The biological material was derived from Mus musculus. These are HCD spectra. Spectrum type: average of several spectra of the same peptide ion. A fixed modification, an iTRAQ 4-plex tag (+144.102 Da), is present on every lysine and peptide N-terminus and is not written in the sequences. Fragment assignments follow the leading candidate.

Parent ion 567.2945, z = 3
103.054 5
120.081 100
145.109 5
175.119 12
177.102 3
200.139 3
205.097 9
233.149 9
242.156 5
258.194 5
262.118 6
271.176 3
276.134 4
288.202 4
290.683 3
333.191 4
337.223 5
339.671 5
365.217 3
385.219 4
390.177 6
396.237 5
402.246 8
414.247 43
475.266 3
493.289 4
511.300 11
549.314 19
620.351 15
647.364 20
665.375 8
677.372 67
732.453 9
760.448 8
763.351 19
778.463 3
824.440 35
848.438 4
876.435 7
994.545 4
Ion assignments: 120.081 is immonium F, 677.372 is y6, 414.247 is b3-H3PO4, 824.440 is y7, 549.314 is y4, 763.351 is b6, 620.351 is y5, 175.119 is y1, 511.300 is b4-H3PO4, 205.097 is int(FG), 665.375 is b6-H3PO4, 402.246 is y3, 876.435 is b7, 390.177 is int(GAFN), 262.118 is int(FN), 258.194 is b1, 145.109 is cleaved tag, 385.219 is y3-NH3, 994.545 is y9, 276.134 is int(FGA), 848.438 is a7, 288.202 is y2, 271.176 is y2-NH3, 177.102 is int(FG-CO), 778.463 is b7-H3PO4, 365.217 is int(PPGL)
Top hit: LSS(+79.97)PPGLFGAFNIR
How sure: fair, 80%
Competing matches: LS(+79.97)SPPGLFGAFNIR, speculative, 20%
Positional isomers that this scan does not fully resolve.
Protein match: Regulation of nuclear pre-mRNA domain-containing protein 2 (Rprd2, Q6NXI6)
Residues: 925-938